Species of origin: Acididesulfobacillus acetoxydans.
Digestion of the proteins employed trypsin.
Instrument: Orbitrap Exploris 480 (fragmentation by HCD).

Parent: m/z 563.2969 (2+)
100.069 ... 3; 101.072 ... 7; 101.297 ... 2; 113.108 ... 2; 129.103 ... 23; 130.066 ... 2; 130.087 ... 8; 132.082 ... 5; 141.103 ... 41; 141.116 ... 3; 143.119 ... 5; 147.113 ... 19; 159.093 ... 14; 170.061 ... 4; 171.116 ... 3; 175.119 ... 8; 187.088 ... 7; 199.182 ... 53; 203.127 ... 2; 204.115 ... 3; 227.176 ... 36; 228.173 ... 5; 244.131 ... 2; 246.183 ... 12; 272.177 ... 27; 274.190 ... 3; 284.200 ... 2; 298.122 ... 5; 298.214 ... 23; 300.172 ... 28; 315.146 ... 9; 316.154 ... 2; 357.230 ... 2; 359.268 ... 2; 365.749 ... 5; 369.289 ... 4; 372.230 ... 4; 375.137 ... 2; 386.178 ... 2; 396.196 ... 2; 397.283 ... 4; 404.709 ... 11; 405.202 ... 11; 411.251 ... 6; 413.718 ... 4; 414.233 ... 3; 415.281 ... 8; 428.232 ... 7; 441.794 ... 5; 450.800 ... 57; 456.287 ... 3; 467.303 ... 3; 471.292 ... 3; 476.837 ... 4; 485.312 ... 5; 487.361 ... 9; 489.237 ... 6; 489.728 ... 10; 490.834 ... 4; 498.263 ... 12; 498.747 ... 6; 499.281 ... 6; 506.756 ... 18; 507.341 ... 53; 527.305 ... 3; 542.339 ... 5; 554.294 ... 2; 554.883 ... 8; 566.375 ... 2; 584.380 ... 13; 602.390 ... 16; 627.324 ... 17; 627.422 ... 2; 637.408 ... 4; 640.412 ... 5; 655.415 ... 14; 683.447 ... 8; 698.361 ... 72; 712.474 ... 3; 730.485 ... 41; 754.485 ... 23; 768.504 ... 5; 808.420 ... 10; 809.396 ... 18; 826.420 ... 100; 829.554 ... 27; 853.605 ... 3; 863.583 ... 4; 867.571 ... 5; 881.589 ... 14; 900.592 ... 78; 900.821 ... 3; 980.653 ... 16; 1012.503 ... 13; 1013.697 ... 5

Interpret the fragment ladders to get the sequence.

The precursor sits at m/z 563.2969 with charge 2+, so the neutral mass is 1124.579 Da.

y fragments, read from the C-terminus, starting with one water and one proton (19.018):
y1 175.119: +156.101 = R
y2 274.190: +99.071 = V
y3 411.251: +137.061 = H
y5 627.324: +216.073 = a gap, perhaps D + T, or E + S
y6 698.361: +71.037 = A
y7 826.420: +128.059 = Q
y8 1012.503: +186.083 = W
From the end of the y ladder to the whole peptide (MH+): 113.08 = L/I

From the N-terminus, the b series, with one proton (1.007) as its origin:
b2 300.172: +299.165 = a gap, perhaps L/I + W
b3 428.232: +128.060 = Q

From these steps alone: LWQA[216.073 Da]HVR. Each L may be isoleucine.

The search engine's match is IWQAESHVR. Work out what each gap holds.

Gap 216.073 -> ES (216.075)
Peptide mass: 1124.573 Da (calculated).

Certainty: 99%
Labelled peaks: y7 = 826.420; y6 = 698.361; b2 = 300.172; a2 = 272.177; y7-NH3 = 809.396; y8++ = 506.756; y5 = 627.324; Imm-W = 159.093; y8 = 1012.503; y7-NH3++ = 405.202; y7-H2O++ = 404.709; y7-H2O = 808.420; y1 = 175.119; Imm-Q = 101.072; b3 = 428.232; y3 = 411.251; y7++ = 413.718; y2 = 274.190; precursor-H2O++ = 554.294
Probably mixed in: LLAVKDKIVK (2+, m/z 563.88): y1 = 147.113; b2 = 227.176; y2 = 246.183; b3 = 298.214; y3 = 359.268; b4 = 397.283; y4 = 487.361; y5 = 602.390; b6 = 640.412; y6 = 730.485; b7 = 768.504; y7 = 829.554; b8 = 881.589; y8 = 900.592; b9 = 980.653